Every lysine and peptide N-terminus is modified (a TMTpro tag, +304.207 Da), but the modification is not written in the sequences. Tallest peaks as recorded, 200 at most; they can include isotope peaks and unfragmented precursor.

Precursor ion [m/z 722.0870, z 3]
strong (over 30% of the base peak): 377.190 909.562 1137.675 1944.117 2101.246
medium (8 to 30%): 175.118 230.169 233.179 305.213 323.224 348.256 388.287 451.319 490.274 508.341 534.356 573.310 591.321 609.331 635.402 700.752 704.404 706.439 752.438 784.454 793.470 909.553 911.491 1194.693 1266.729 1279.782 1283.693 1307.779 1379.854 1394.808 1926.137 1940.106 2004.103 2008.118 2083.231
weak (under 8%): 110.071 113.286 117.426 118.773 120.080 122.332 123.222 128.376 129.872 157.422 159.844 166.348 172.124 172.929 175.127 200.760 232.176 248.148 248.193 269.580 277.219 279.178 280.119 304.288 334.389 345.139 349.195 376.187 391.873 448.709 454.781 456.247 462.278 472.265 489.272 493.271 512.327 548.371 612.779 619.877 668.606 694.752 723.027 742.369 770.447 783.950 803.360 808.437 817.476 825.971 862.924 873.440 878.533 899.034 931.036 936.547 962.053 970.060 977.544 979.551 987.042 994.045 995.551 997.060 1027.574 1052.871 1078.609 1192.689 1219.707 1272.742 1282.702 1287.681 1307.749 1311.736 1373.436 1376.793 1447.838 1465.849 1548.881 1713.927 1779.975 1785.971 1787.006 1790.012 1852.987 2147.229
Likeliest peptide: GKDIDGLSATM[Oxidation]K 0.99
PTMs: oxidation on M11
Elemental formula: C75[13C]21H165N17[15N]6O29S
Backbone bonds with an ion: 8 of 11
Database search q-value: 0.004
Source protein: Mitochondrial potassium channel (Ccdc51, Q3URS9)
Taxon: Mus musculus
Observed mass: 2163.239 Da
Annotated peaks:
ion	m/z
cleaved tag	305.213
y1	451.319
y2-CH4SO	534.356
y3-CH4SO	635.402
p-CH4SO 3+	700.752
y4-CH4SO	706.439
b10 2+	783.950
y5-CH4SO	793.470
b3	909.562
y7	1027.574
y8-CH4SO	1078.609
b5	1137.675
b6	1194.693
a7	1279.782
b7	1307.779
b8-H2O	1376.793
b8	1394.808
b9-H2O	1447.838
b9	1465.849
b10-H2O	1548.881
b11	1713.927
y11-NH3	1785.971

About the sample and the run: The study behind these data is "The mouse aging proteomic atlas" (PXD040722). The sample analysed here came from Mus musculus. Conditions of this sample: strain: C57BL/6J; genotype: wild type; mixed in run: ages 6, 15, 24 and 30 months. Peptides were produced with trypsin as the protease. Recorded on Orbitrap Fusion Lumos.